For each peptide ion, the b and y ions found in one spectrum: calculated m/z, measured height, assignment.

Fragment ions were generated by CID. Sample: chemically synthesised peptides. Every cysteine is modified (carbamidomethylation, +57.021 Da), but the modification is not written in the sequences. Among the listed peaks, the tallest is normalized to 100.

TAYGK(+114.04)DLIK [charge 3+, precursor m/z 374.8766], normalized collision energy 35
147.113 5 y1
173.092 16 b2
260.197 3 y2
318.161 4 b5++
336.155 3 b3
365.727 26 y5++
394.237 7 y6++
432.217 2 b7++
475.769 100 y7++
488.308 4 y4
488.759 2 b8++
511.287 5 y8++
787.467 1 y6

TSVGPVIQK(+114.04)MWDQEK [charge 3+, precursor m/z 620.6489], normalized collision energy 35
189.087 5 b2
276.155 2 y2
288.155 2 b3
345.177 4 b4
353.164 2 y5++
404.214 4 y3
418.684 2 y6++
442.230 1 b5
512.793 3 b9++
519.241 7 y4
539.753 11 y7++
541.298 3 b6
578.313 3 b10++
603.782 7 y8++
654.382 2 b7
660.324 4 y9++
671.353 2 b11++
705.320 10 y5
709.858 1 y10++
728.866 4 b12++
758.385 35 y11++
782.441 3 b8
786.896 98 y12++
792.896 2 b13++
836.361 100 y6
857.417 2 b14++
879.946 16 y14++
1078.499 2 y7

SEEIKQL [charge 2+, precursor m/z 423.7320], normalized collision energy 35
132.102 6 y1
217.082 62 b2
260.160 5 y2
315.695 2 y5++
346.124 27 b3
358.185 10 b6++
380.216 3 y6++
388.255 29 y3
459.209 18 b4
501.340 31 y4
587.304 7 b5
630.382 100 y5
715.362 29 b6

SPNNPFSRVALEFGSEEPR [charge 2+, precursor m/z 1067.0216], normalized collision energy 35
401.214 16 y3
413.178 5 b4
530.257 4 y4
532.256 2 y9++
617.289 2 y5
656.836 4 b12++
657.299 4 b6
674.310 13 y6
695.360 1 y12++
730.370 1 b13++
738.876 1 y13++
744.331 2 b7
821.379 100 y7
860.936 29 y15++
866.918 5 b16++
900.432 22 b8
917.958 33 y16++
931.439 2 b17++
950.421 20 y8
974.979 46 y17++
979.966 5 b18++
999.501 10 b9
1023.506 12 y18++
1070.538 4 b10
1134.543 33 y10
1183.622 21 b11
1233.611 24 y11
1312.664 76 b12
1389.712 2 y12
1459.733 16 b13
1476.744 2 y13
1516.754 5 b14
1603.786 2 b15
1732.829 30 b16
1834.908 12 y16
1861.871 93 b17
1958.924 4 b18

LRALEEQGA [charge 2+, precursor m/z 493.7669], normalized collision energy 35
147.076 11 y2
270.192 5 b2
275.135 16 y3
341.230 15 b3
356.703 11 b6++
404.178 21 y4
420.732 21 b7++
437.225 3 y8++
449.243 100 b8++
454.314 41 b4
533.220 16 y5
583.356 53 b5
646.304 8 y6
712.399 34 b6
717.341 5 y7
840.457 67 b7
897.479 4 b8

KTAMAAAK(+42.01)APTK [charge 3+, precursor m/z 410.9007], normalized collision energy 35
147.113 6 y1
173.110 3 y3++
208.629 11 y4++
216.617 1 b4++
230.150 2 b2
248.160 5 y2
252.136 5 b5++
287.655 46 b6++
293.682 35 y5++
301.187 4 b3
323.173 60 b7++
329.200 94 y6++
345.213 43 y3
364.719 73 y7++
400.237 14 y8++
416.250 48 y4
432.228 19 b4
443.744 31 b9++
465.758 6 y9++
492.271 4 b10++
501.276 4 y10++
503.265 86 b5
542.795 19 b11++
551.800 8 y11++
574.302 82 b6
586.356 100 y5
645.339 15 b7
657.393 75 y6
728.430 10 y7
799.467 1 y8
815.444 5 b8
886.482 1 b9

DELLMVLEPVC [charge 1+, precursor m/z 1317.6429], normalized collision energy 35
375.170 2 y3
471.245 2 b4
504.212 4 y4
602.285 4 b5
617.296 4 y5
701.354 14 b6
716.365 2 y6
814.438 19 b7
847.405 2 y7
943.480 100 b8
960.489 1 y8
1040.533 3 b9
1139.602 18 b10